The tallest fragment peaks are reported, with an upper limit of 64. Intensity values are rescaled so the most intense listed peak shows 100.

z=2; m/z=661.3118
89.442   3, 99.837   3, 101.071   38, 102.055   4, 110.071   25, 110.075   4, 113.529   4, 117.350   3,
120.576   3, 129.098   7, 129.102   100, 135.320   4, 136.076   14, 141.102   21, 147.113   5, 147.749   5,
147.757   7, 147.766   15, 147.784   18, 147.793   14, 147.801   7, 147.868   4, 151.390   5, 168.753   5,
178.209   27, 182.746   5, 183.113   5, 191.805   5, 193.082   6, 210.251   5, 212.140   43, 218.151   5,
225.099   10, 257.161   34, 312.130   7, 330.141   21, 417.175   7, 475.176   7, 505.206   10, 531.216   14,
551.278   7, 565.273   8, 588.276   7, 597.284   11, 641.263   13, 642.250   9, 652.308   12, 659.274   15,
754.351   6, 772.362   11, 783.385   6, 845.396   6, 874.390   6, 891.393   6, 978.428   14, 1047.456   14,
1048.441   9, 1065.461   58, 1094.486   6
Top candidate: none found

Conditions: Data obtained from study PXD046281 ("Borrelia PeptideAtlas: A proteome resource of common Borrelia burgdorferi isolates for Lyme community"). In terms of species, the sample is from Borreliella burgdorferi. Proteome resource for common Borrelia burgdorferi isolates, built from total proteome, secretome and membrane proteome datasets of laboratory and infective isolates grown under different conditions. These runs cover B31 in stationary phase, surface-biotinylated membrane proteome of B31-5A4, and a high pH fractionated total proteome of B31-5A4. Sample conditions: run type: fraction series; strain: B31-5A4; extract: total proteome, high pH reversed-phase fractionation; fraction: fraction 3.